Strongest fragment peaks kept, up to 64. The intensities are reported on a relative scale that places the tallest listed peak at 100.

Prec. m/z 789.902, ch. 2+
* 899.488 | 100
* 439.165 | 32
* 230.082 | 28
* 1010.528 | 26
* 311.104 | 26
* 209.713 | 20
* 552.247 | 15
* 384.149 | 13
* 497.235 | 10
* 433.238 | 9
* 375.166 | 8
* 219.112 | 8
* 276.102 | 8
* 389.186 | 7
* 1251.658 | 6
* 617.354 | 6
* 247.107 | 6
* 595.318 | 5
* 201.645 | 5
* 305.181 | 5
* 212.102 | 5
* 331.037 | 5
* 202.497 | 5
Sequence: YM[Oxidation]QLQPGQAIQGTK
Confidence: 0.99
Modifications: oxidation on M2
Formula: C68H111N19O22S
Theoretical neutral mass: 1577.7872 Da
Matched intensity: 70%
Bond coverage: 7 of 13
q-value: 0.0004
Protein match: 3-isopropylmalate dehydratase large subunit (leuC, B1XLQ6)
Residues: 325-338
Neutral mass: 1577.789 Da
Order not fixed by the main ion series: Y1-M2, P6-Q8, A9-I10, G12-K14
Peak identities:
b2-CH4SO: 247.11
internal M[Oxidation]Q: 276.10
y3: 305.18
b2: 311.10
b3-CH4SO: 375.17
y4: 433.24
b3: 439.17
b4: 552.25
internal PGQAIQ: 595.32
y6: 617.35
y9: 899.49
y10-NH3: 1010.53
y12-NH3: 1251.66

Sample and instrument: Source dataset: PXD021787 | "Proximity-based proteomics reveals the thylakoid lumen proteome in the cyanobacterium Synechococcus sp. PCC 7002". Species in the dataset: Synechococcus sp. and Picosynechococcus sp. PCC 7002. Sample details: strain: PCC 7002; material: cells; medium: A+ medium, 37 °C, continuous light; treatment: biotin-phenol 2.5 mM 30 min then H2O2 10 mM 1 min (APEX2 labelling); extract: streptavidin enrichment of biotinylated proteins, on-bead trypsin digest. Digestion protease: trypsin. Recorded on Q Exactive HF-X. These are deconvoluted peaks, so an ion of higher charge, the precursor included, can appear at its 1+ m/z.